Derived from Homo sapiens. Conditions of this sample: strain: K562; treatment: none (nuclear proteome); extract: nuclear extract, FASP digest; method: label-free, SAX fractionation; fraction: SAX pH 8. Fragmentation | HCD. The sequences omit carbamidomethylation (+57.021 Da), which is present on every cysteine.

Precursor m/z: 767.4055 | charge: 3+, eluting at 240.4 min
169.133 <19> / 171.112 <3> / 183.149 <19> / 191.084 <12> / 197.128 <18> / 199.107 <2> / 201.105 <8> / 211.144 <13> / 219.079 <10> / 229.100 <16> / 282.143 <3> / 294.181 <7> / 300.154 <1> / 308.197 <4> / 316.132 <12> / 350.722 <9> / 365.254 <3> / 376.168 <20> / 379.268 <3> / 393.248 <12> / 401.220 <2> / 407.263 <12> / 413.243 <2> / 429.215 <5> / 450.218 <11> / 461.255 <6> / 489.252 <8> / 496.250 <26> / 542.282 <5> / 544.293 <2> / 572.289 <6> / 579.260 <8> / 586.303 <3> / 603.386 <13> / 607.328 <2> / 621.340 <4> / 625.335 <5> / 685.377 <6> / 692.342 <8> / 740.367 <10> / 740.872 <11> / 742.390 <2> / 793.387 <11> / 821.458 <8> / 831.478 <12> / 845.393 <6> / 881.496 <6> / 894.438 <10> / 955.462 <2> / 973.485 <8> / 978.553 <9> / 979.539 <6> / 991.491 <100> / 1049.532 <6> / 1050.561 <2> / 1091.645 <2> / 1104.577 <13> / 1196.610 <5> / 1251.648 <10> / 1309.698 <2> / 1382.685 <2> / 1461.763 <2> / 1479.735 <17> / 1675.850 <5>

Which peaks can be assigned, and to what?
991.491 is y9, 496.250 is y9^2, 376.168 is int. PMF, 183.149 is int. PI-CO, 169.133 is int. PV-CO, 197.128 is int. PV, 1479.735 is y13, 229.100 is int. MP, 211.144 is int. PI, 603.386 is int. PIPVPV, 1104.577 is y10, 393.248 is int. PVPV, 407.263 is int. PIPV, 191.084 is a2, 316.132 is b3, 793.387 is y7, 740.872 is y13^2 iso1, 450.218 is y4, 1251.648 is y11, 740.367 is y13^2, 219.079 is b2, 894.438 is y8, 973.485 is y9-H2O, 692.342 is y6, 821.458 is b8, 489.252 is int. PMFL, 201.105 is int. MP-CO, 579.260 is y5, 294.181 is int. PVP, 572.289 is int. PVPMF, 625.335 is b6, 1196.610 is b11, 1675.850 is y15, 429.215 is b4, 542.282 is int. PTTLE, 621.340 is int. PVPVPM, 308.197 is int. PIP, 282.143 is int. PTT-H2O, 171.112 is int. PT-CO, 586.303 is int. PMFLP, 1309.698 is b12, 607.328 is b6-H2O, 1382.685 is y12, 199.107 is int. PT, 401.220 is a4, 300.154 is int. PTT

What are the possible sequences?
SMPIPVPVPMFLPTTLESTDK (prob. 0.90)

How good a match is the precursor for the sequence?
The computed m/z is 767.4021; the error is therefore +4.5 ppm.